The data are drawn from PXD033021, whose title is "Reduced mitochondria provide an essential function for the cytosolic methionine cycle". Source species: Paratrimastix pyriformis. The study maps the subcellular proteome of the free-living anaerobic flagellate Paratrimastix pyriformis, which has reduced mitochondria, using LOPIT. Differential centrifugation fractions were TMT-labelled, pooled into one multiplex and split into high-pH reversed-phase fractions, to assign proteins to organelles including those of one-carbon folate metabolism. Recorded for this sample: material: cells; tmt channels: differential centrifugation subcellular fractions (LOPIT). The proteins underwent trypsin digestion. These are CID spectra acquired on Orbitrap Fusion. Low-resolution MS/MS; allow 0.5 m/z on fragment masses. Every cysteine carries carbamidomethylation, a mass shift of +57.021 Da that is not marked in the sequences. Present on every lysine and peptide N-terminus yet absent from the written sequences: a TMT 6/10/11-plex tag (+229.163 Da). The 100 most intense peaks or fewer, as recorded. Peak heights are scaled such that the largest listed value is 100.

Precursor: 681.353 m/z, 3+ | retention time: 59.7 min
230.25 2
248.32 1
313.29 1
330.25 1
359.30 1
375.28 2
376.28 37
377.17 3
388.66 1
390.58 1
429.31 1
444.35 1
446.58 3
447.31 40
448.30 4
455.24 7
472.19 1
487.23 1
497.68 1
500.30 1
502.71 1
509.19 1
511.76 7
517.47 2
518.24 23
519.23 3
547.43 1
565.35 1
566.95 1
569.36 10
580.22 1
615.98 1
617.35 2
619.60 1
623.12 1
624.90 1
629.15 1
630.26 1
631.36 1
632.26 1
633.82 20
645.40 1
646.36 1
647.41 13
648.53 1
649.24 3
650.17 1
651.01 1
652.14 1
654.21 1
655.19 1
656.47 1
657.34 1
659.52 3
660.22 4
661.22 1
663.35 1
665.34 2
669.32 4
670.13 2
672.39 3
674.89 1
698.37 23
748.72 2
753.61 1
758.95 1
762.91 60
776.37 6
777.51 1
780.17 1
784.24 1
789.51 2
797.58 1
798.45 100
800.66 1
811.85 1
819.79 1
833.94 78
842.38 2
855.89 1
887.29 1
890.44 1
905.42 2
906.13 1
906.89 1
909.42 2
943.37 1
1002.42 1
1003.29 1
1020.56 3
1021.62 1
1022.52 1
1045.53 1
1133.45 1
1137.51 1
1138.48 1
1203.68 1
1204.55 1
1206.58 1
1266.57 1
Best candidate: HAAAAEELDEEEAAK (high)
Mods: only the fixed ones
Monoisotopic mass: 2041.0370 Da
Matched intensity: 83%
Cleavages seen: 8 of 14
Source protein: Transcriptional repressor TCF25 (PAPYR_4218, A0ABQ8UMW5)
Protein positions: 108-122
Neutral mass: 2041.037 Da
Residues whose order the peaks leave open: H1-E7
Assignments: 376.28 y1 | 377.17 y1 iso1 | 447.31 y2 | 448.30 y2 iso1 | 455.24 b7²⁺ | 511.76 b8²⁺ | 518.24 y3 | 519.23 y3 iso1 | 569.36 b9²⁺ | 633.82 b10²⁺ | 647.41 y4 | 648.53 y4 iso1 | 698.37 b11²⁺ | 762.91 b12²⁺ | 776.37 y5 | 777.51 y5 iso1 | 789.51 b13-H2O²⁺ | 798.45 b13²⁺ | 833.94 b14²⁺ | 905.42 y6 | 909.42 b7 | 1020.56 y7 | 1021.62 y7 iso1